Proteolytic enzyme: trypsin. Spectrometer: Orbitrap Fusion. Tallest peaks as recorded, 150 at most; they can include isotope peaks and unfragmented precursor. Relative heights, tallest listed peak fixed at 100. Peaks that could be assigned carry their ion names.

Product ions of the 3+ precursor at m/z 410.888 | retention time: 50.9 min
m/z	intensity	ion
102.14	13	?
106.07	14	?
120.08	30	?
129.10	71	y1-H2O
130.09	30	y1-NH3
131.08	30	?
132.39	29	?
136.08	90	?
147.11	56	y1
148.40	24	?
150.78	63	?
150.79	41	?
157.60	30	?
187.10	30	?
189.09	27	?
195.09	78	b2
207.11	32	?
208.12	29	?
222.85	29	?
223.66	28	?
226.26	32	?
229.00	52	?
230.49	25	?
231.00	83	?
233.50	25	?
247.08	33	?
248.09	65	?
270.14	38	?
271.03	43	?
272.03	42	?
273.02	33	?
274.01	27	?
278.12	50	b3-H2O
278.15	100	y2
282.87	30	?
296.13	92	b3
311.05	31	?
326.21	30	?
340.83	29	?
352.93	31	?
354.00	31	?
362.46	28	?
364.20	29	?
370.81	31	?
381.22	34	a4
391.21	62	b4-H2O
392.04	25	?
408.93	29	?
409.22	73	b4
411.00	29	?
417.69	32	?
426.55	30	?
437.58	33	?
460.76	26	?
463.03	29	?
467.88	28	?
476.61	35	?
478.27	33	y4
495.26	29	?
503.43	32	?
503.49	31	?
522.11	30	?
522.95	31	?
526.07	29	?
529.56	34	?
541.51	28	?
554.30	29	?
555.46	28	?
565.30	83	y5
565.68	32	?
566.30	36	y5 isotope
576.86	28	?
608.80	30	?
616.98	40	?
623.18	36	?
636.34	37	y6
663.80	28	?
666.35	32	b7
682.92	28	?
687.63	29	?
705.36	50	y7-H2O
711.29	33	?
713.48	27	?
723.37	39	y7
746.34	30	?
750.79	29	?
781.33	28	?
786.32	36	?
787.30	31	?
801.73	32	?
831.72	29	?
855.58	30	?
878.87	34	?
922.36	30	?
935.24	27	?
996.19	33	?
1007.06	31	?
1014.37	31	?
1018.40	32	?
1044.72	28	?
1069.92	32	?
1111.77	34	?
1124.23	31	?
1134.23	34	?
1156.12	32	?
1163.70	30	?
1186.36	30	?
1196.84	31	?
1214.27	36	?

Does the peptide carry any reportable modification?
No, there is none to report.

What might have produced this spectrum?
GHTLVSASTVMK
Probability: 99%

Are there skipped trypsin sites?
Missed cleavages: none.

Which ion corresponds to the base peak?
m/z 278.15 represents y2, namely the last 2 residues (MK), charge 1+.

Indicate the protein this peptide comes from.
Large ribosomal subunit protein uL18c (CHLRE_01g052100v5, A8HNJ8), residues 73 to 84.

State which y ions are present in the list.
y1, y2, y4, y5, y6 and y7.